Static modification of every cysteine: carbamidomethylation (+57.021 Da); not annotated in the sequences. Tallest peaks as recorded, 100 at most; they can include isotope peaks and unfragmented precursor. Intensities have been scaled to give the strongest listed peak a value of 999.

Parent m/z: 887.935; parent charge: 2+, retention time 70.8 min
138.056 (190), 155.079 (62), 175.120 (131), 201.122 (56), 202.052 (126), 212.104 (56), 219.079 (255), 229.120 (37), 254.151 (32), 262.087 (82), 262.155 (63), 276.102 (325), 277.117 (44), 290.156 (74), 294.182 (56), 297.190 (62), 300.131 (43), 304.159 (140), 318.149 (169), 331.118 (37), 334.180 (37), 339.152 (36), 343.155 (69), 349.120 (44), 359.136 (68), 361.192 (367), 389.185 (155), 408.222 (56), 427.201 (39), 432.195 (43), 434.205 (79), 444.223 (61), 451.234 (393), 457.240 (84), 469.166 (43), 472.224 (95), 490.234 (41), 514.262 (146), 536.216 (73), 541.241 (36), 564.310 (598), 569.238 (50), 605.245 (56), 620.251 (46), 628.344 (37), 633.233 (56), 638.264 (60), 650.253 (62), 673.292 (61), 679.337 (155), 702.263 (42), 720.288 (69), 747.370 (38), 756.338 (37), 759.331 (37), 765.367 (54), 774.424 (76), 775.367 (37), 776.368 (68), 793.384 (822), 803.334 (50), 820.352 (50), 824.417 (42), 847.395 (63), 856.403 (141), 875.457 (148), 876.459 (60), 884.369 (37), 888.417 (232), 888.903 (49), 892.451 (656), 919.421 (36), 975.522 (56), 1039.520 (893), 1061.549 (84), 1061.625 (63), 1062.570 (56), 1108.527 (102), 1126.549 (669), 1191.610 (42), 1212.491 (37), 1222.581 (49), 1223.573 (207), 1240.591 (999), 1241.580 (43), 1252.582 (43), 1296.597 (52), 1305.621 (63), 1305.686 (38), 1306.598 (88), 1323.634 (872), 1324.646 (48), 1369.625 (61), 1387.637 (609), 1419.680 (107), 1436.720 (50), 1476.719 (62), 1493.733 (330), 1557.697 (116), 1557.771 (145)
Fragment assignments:
175.12  y1
304.16  y2
451.23  y3
564.31  y4
679.34  y5
793.38  y6
892.45  y7
1039.52  y8
1126.55  y9
219.08  b2
276.10  b3
389.19  b4
536.22  b5
434.21  y3-NH3
775.37  y6-H2O
776.37  y6-NH3
1108.53  y9-H2O
1369.63  y11-NH3
212.10  b3-CH4SO
472.22  b5-CH4SO
1306.60  b12-H2O
361.19  a4
201.12  IS internal
229.12  DI internal
277.12  FE internal
318.15  M[Oxidation]GI internal
Suggested sequence: AM[Oxidation]GIM[Oxidation]ISFVNDIFER
P(correct): 0.90
Not ruled out: -
Theoretical neutral mass: 1773.8430 Da
Matched intensity: 47%
Source protein: Core Histone H2A/H2B/H3 domain-containing protein (A0A8C2GWC9)
Organism: Cyprinus carpio
Observed mass: 1773.855 Da
Order not shown by the fragments: A1-M2

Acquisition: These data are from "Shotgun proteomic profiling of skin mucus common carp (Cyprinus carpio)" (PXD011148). The sample is from Cyprinus carpio. Conditions of this sample: material: skin mucus; treatment: non-exposed control; group: non-exposed control. Digest: trypsin. The instrument used was TripleTOF 5600.